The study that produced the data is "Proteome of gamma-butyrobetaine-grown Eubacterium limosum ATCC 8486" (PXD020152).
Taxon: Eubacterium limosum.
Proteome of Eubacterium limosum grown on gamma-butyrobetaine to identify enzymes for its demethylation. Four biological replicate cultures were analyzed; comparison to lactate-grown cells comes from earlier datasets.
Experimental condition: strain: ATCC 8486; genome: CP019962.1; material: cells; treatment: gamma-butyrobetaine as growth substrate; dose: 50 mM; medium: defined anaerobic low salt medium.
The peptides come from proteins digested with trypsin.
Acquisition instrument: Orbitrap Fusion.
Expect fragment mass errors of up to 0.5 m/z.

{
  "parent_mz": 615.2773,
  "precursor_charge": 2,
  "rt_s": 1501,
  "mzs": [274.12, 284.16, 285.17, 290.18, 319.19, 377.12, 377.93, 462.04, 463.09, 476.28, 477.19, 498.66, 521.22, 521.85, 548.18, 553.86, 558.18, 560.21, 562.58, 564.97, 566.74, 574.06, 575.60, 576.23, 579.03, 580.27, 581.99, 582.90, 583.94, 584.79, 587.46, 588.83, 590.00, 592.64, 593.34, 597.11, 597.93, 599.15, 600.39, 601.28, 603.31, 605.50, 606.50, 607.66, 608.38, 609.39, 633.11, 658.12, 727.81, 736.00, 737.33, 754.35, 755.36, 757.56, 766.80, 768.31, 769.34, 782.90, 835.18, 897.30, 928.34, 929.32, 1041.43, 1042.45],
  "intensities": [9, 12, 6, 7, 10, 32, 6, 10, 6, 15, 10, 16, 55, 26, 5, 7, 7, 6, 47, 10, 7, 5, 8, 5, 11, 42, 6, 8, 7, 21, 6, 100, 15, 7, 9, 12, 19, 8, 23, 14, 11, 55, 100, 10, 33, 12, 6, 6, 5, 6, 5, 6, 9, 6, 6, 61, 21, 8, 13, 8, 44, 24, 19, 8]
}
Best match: TSLC[+57.0215]YEVSDR [99%]
PTMs: carbamidomethylation on C4; Molecular formula: C50H80N14O20S; Monoisotopic mass: 1228.5394 Da; Matched intensity: 39%; Bonds covered: 7 of 9; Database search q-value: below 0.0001; Measured neutral mass: 1228.540 Da; Residues whose order the peaks leave open: Y5-E6, D9-R10
Explained peaks:
290.18 → y_2
377.12 → y_3
476.28 → y_4
768.31 → y_6
928.34 → y_7
1041.43 → y_8
521.22 → y_8^2
564.97 → y_9^2
462.04 → b_4
754.35 → b_6
284.16 → b_3-H2O
274.12 → a_3
606.50 → precursor-H2O^2
377.93 → y_3 13C
769.34 → y_6 13C
929.32 → y_7 13C
1042.45 → y_8 13C